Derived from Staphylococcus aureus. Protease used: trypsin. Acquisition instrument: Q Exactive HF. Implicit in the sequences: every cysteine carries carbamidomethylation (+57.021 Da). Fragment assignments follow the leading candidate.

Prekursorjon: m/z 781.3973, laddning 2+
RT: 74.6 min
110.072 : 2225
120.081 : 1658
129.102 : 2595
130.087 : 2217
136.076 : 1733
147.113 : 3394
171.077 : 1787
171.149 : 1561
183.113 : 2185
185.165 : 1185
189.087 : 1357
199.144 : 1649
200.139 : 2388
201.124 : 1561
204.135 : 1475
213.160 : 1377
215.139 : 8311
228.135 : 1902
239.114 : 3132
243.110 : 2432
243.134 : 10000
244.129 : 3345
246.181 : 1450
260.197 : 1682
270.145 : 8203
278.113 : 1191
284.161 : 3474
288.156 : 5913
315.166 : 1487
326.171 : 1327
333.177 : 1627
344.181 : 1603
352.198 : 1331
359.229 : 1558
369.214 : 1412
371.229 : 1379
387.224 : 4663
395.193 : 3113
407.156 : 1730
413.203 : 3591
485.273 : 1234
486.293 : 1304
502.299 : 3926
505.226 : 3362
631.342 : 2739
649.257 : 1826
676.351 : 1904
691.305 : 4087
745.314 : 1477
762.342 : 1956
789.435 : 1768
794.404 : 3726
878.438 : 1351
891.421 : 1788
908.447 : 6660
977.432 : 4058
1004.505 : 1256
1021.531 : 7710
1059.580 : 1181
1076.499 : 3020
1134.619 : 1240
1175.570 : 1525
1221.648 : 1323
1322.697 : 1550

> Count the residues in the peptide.
15 residues long.

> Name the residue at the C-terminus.
Lysine (K).

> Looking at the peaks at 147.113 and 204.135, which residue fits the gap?
Measured gap 57.022 versus residue mass 57.021: a match to glycine (G).

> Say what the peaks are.
147.113 → y1 +K
204.135 → y2 +G
333.177 → y3 +E
505.226 → y5 +GD
691.305 → y6 +W
977.432 → y9 +GTQ
1076.499 → y10 +V
1175.570 → y11 +V
288.156 → b3 +SSI
387.224 → b4 +V
486.293 → b5 +V
129.102 → y1-18
130.087 → y1-17
315.166 → y3-18
270.145 → b3-18
369.214 → b4-18
359.229 → a4

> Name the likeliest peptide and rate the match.
#1 SSIVVVGTQWGDEGK (very strong)

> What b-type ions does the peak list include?
b3, b4 and b5.

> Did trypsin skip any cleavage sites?
Count: 0.

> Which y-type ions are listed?
y1, y2, y3, y5, y6, y9, y10 and y11.